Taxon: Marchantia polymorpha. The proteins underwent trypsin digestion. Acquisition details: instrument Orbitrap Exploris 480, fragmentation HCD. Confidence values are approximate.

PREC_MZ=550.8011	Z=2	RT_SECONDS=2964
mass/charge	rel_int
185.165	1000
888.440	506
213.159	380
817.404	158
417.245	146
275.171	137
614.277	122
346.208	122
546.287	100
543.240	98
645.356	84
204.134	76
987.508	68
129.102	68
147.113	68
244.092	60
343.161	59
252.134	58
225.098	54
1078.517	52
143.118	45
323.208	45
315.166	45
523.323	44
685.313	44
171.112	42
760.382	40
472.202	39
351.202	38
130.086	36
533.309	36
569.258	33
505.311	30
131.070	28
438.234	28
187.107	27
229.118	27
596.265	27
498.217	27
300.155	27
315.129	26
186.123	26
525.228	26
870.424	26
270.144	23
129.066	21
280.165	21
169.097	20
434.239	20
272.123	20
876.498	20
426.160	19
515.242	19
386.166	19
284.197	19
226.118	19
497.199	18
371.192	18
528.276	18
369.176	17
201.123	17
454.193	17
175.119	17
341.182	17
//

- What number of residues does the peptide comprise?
  12 residues.

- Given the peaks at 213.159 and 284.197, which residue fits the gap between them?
  The separation is 71.038, consistent with alanine (A) at residue mass 71.037.

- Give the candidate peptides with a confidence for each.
  IVAGDVEAAAGK
Reliability: 0.99

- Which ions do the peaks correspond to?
  185.165 → a2
888.440 → y10
213.159 → b2
817.404 → y9
417.245 → y5
275.171 → y3
346.208 → y4
546.287 → y6
645.356 → y7
204.134 → y2
987.508 → y11
129.102 → y1-H2O
147.113 → y1
244.092 → internal AGD
343.161 → internal VAGD
143.118 → internal VA-CO
323.208 → b4-H2O
171.112 → internal VA
760.382 → y8
130.086 → y1-NH3
438.234 → b5-H2O
187.107 → y2-NH3
229.118 → internal VE
300.155 → internal VEA
186.123 → y2-H2O
870.424 → y10-H2O
129.066 → internal AG
272.123 → internal GDV
284.197 → b3
371.192 → internal VEAA
528.276 → y6-H2O
201.123 → internal VE-CO

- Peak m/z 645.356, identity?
  m/z 645.356 = y7; the last 7 residues (VEAAAGK), charge 1+.

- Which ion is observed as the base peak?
  m/z 185.165 is assigned as a2, that is, the first 2 residues (IV), charge 1+, minus CO.